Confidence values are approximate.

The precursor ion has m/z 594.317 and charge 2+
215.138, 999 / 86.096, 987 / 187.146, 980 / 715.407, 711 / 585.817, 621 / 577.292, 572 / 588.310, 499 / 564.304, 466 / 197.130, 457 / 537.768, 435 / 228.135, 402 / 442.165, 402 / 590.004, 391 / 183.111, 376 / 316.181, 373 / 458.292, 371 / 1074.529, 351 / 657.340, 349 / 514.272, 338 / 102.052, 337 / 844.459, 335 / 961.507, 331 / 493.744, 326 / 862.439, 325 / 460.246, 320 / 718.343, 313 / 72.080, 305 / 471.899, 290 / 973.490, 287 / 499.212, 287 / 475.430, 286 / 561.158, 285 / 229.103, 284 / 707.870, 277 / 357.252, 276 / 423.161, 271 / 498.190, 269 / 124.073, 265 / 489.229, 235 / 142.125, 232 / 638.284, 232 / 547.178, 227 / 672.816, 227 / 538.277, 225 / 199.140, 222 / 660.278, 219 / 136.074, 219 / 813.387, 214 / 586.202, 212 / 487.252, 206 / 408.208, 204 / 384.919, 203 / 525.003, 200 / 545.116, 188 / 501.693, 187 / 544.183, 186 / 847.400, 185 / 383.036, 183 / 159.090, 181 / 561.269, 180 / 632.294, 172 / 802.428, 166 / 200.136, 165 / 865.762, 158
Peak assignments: 86.096 = imm. L/I, 159.090 = imm. W, 187.146 = a2+, 197.130 = b2-H2O+, 215.138 = b2+, 316.181 = a3+, 357.252 = y3+, 458.292 = y4+, 487.252 = y8++, 537.768 = y9++, 585.817 = p-NH3++, 715.407 = y6+, 813.387 = b7-H2O+, 844.459 = y7+, 973.490 = y8+, 1074.529 = y9+
Top candidate: LTEEWATPLK (0.99)
Theoretical neutral mass: 1186.6234 Da
Share of listed intensity explained: 37%
Protein match: Methylenetetrahydrofolate reductase (L484_024666, W9R4J3)
Protein positions: 338-347
Neutral mass: 1186.619 Da
Order not shown by the fragments: W5-A6, P8-K10

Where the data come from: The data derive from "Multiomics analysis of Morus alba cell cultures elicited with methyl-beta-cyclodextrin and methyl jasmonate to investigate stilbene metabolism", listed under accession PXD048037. Source species: Morus alba. Experimental condition: material: suspension culture cells; extract: total protein, phenol extraction, tryptic digest; time: 48 h. The sample was digested using trypsin. Instrument and fragmentation method: 6550 iFunnel Q-TOF LC/MS, CID.